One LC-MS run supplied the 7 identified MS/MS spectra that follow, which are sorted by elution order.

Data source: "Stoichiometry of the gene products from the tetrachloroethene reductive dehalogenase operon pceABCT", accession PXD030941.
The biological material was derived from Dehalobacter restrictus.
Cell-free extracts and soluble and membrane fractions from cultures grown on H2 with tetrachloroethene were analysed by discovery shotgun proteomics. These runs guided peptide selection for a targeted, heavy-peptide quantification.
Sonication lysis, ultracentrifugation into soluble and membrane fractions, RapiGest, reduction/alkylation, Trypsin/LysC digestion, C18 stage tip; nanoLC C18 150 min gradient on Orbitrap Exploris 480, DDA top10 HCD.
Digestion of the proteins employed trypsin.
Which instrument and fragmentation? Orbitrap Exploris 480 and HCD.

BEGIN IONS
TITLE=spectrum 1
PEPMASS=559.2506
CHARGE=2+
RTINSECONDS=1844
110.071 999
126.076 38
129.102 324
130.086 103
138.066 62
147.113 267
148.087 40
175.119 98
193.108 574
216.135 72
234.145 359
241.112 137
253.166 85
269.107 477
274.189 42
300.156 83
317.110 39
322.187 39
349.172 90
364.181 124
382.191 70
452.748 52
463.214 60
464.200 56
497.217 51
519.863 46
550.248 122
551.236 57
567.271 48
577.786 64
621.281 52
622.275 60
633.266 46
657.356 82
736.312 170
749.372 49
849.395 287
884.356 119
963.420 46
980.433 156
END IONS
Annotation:
110.071,H immonium
129.102,y1-H2O
130.086,y1-NH3
147.113,y1
216.135,y2-H2O
234.145,y2
241.112,a2
269.107,b2
300.156,internal IN[Deamidated]A
317.110,internal SND
349.172,y3
364.181,b3-H2O
382.191,b3
463.214,y4
497.217,b4
550.248,y5
621.281,y6
736.312,y7
849.395,y8
884.356,b8
980.433,y9
Best candidate: HMIN[Deamidated]ASNDSK (0.85); alternatively HMINASN[Deamidated]DSK (0.10)
Monoisotopic mass: 1116.4870 Da; Precursor neutral mass: 1116.487 Da; Residues whose order the peaks leave open: none

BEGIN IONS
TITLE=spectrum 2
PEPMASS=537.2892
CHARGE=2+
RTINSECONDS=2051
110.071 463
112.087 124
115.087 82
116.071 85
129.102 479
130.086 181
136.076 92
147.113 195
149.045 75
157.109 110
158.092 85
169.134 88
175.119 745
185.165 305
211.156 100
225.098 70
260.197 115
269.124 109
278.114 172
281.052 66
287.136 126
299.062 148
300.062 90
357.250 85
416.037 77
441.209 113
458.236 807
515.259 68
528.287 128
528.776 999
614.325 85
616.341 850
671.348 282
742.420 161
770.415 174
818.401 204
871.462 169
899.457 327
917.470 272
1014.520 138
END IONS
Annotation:
112.087,R-NH3 immonium
157.109,y1-H2O
158.092,y1-NH3
175.119,y1
287.136,y2-NH3
441.209,b4-NH3
458.236,b4
515.259,b5
528.287,prec-H2O²⁺
528.776,prec-NH3²⁺
614.325,b6
616.341,y6
671.348,b7
742.420,a8
770.415,b8
818.401,y8
871.462,a9
899.457,b9
917.470,y9
Best candidate: RVSN[Deamidated]GVGVER (0.99)
Monoisotopic mass: 1072.5625 Da; Precursor neutral mass: 1072.564 Da; Residues whose order the peaks leave open: S3-N4

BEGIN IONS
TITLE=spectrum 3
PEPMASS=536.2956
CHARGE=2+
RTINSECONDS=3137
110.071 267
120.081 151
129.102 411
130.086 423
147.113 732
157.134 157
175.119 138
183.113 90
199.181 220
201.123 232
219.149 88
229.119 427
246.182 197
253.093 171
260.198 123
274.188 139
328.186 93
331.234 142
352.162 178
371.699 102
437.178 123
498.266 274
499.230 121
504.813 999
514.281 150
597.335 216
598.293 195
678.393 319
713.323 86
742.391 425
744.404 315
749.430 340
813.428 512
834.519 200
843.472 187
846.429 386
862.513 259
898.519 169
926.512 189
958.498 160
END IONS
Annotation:
110.071,H immonium
120.081,F immonium
129.102,y1-H2O
130.086,y1-NH3
147.113,y1
201.123,a2
229.119,b2
246.182,y2
328.186,b3
352.162,internal VHD
498.266,y4
499.230,internal FVHD
597.335,y5
744.404,y6
843.472,y7
958.498,y8
Best candidate: LDVFVHDVK (0.99)
Monoisotopic mass: 1070.5760 Da; Precursor neutral mass: 1070.577 Da; Cleavage: one end was not made by the enzyme; Residues whose order the peaks leave open: H6-D7

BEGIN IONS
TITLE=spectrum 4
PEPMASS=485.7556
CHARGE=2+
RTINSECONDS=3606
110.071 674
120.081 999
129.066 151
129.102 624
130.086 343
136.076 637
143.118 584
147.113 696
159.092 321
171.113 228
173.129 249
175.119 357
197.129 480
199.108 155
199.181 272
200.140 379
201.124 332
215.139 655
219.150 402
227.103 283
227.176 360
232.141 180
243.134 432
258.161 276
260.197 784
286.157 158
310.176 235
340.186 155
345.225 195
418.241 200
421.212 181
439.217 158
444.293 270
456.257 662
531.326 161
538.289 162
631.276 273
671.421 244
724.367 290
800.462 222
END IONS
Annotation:
120.081,F immonium
129.102,y1-H2O
130.086,y1-NH3
136.076,Y immonium
147.113,y1
159.092,W immonium
219.150,a2
310.176,y2
421.212,y3-H2O
439.217,y3
538.289,y4
724.367,y5
Best candidate: VFWVEYK (0.99)
Monoisotopic mass: 969.4960 Da; Precursor neutral mass: 969.497 Da; Cleavage: one end was not made by the enzyme; Residues whose order the peaks leave open: V1-F2

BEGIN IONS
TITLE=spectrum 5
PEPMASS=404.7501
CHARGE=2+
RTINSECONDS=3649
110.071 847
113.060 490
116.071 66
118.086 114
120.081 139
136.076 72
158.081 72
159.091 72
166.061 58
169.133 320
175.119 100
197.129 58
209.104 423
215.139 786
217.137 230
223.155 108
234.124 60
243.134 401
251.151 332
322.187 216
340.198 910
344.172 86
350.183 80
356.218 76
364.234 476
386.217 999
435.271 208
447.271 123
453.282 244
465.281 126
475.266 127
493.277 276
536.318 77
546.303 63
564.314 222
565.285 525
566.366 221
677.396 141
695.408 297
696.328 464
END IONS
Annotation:
110.071,H immonium
215.139,a2
243.134,b2
322.187,y3-H2O
340.198,y3
356.218,b3
364.234,internal ILH
435.271,y4-H2O
453.282,y4
493.277,internal EILH
566.366,y5
677.396,b6
695.408,y6
Best candidate: IEILHAI (0.95)
Monoisotopic mass: 807.4854 Da; Precursor neutral mass: 807.486 Da; Cleavage: one end was not made by the enzyme; Residues whose order the peaks leave open: H5-A6

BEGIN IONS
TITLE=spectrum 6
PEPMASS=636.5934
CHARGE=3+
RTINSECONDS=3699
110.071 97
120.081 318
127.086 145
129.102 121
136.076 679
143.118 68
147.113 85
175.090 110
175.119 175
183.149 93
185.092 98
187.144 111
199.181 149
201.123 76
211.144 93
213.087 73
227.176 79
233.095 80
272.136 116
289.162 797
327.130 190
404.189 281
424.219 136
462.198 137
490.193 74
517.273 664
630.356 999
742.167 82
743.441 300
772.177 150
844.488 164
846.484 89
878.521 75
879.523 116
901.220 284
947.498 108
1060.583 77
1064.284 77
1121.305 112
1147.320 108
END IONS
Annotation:
136.076,Y immonium
175.090,a2
175.119,y1
199.181,internal IL-CO
227.176,internal IL
272.136,y2-NH3
289.162,y2
404.189,y3
517.273,y4
630.356,y5
743.441,y6
772.177,b7
844.488,y7
901.220,b8
1064.284,b9
1147.320,b10-H2O
Best candidate: AMASNEDEYTILLDNR + an iron(III) ion in place of three protons (+52.911 Da) (site open) (0.90)
Precursor neutral mass: 1906.758 Da

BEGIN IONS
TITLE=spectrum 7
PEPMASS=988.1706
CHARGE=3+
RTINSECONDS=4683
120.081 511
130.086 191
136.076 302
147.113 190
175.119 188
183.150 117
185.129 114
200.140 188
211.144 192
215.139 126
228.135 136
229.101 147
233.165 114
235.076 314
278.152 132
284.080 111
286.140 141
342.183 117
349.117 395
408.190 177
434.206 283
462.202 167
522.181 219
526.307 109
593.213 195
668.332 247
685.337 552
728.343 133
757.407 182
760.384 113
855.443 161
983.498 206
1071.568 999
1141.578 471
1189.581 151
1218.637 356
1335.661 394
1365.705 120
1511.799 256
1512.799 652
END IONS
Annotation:
120.081,F immonium
130.086,y1-NH3
136.076,Y immonium
147.113,y1
278.152,y2
286.140,internal DAV
408.190,y3-NH3
685.337,y5
757.407,b7
855.443,y7
983.498,y9
1141.578,y11
Best candidate: VTSVQELLAN[Deamidated]GYDAVFIGTGAGLPYFMK (0.90)
Monoisotopic mass: 2961.4834 Da; Precursor neutral mass: 2961.490 Da; Residues whose order the peaks leave open: V1-L7, L8-I17, G18-T19, G20-A21, G22-L23, P24-F26